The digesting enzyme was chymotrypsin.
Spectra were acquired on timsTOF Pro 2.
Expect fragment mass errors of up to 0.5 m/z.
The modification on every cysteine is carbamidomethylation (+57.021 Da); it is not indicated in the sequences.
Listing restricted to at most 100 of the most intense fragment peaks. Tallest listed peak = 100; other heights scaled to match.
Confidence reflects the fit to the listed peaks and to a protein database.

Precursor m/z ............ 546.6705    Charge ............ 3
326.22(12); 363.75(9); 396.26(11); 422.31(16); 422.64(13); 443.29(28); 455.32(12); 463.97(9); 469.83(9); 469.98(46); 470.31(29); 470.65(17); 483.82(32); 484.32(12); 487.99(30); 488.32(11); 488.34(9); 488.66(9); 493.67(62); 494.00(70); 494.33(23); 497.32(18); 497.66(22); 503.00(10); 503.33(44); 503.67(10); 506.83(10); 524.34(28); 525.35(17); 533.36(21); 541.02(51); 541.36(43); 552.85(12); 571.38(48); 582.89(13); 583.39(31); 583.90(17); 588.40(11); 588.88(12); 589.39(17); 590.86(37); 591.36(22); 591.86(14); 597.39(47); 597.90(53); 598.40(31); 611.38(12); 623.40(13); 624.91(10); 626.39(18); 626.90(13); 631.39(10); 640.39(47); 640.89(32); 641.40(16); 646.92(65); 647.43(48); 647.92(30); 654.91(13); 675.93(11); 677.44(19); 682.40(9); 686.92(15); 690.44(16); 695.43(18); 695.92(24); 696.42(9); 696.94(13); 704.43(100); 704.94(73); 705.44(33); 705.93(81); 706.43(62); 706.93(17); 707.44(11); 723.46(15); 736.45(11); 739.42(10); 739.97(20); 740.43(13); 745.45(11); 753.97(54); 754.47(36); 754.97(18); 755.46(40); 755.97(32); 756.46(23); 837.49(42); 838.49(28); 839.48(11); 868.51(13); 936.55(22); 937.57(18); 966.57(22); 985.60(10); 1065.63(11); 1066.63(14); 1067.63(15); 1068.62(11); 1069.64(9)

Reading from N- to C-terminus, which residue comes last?
Leucine or isoleucine [L/I].

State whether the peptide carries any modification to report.
No.

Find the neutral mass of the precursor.
1636.990 Da. Working: subtract the proton mass 1.00728 from the m/z, then multiply by 3.

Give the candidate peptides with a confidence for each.
KVGSAKPGLQKVVDVL (99%)

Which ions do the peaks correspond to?
b5 443.29 | b10++ 483.82 | p-H2O+++ 541.02 | b6 571.38 | b12++ 597.39 | b13++ 646.92 | y13++ 677.44 | b14++ 704.43 | y14++ 705.93 | b15++ 753.97 | y15++ 755.46 | b10 966.57 | y10 1067.63 | y10 iso1 1068.62

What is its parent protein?
Carbonic anhydrase 2 (CA2, P00918), residues 148 to 163.